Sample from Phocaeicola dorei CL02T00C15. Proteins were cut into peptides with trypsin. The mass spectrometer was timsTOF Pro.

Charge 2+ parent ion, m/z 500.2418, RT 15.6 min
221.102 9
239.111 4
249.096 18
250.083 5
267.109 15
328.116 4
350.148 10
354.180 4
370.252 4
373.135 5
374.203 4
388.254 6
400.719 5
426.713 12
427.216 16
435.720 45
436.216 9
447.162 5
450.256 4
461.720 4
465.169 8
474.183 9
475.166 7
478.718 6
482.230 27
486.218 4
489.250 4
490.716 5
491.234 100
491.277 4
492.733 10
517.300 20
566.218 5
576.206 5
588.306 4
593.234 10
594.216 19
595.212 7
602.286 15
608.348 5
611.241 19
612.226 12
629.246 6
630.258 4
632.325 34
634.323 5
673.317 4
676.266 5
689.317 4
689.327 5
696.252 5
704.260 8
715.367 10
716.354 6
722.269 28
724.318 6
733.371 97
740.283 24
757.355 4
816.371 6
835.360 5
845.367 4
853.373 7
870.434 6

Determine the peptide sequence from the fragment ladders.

The precursor m/z of 500.2418 at charge 2+ translates to a neutral mass of 998.469 Da.

Reading the y ions from the C-terminus, with water plus a proton (19.018) as the start:
y 388.254: +369.236 = a stretch that the mass alone does not identify
y 517.300: +129.046 = E
y 632.325: +115.025 = D
y 733.371: +101.046 = T
y 870.434: +137.063 = H
What is left from the last y ion to MH+: 129.04 = E

b ions read from the N-terminal end; the starting point is a proton (1.007):
b2 267.109: +266.102 = a gap that could be E + H
b 612.226: +345.117 = a stretch that the mass alone does not identify
b 740.283: +128.057 = Q
b 853.373: +113.090 = L/I
From the last b ion to the whole peptide (MH+ - H2O): 128.09 = K

The peptide that matches is EHTDEQLK, with a calculated mass of 998.467 Da. Caveat: nothing in these steps tells L from I.

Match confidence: almost certain, 99%
Annotated peaks: prec-H2O++ 491.23; y6 733.37; y7++ 435.72; y5 632.33; b6-H2O 722.27; b6 740.28; y4 517.30; b5-H2O 594.22; b2-H2O 249.10; b2 267.11; b5 612.23; y7-H2O++ 426.71; y6-H2O 715.37; b3-H2O 350.15; TDEQ internal 474.18; b4-H2O 465.17; b7 853.37; y3 388.25; y6-NH3 716.35; y7 870.43; b7-H2O 835.36; DEQ internal 373.14; a2 239.11; DEQL internal 486.22